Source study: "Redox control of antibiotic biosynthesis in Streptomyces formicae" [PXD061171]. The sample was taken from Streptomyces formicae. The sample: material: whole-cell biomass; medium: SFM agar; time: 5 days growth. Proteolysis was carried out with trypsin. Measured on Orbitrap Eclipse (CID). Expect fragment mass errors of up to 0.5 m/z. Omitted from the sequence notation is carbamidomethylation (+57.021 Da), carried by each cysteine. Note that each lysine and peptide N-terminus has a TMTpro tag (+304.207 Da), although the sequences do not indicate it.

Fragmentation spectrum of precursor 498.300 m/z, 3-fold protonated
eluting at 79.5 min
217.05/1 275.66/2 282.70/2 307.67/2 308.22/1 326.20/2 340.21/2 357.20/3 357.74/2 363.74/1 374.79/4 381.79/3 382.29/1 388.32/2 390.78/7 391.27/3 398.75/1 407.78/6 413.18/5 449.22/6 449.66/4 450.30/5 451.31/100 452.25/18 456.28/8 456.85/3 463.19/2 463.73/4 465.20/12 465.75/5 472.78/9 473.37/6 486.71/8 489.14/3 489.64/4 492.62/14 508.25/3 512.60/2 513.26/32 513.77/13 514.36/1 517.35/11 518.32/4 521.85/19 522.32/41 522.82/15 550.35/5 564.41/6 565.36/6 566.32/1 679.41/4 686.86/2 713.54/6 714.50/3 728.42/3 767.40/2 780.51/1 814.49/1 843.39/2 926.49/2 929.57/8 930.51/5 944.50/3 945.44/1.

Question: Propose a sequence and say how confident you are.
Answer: GMADLHLK, probable

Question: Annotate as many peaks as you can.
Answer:
  407.78 y(4)^2
  451.31 y(1)
  452.25 y(1) M+1
  492.62 precursor-H2O^3
  513.26 b(7)-H2O^2 or b(7)-NH3^2
  521.85 b(7)^2
  679.41 b(4)

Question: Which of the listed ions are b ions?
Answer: b4 and b7.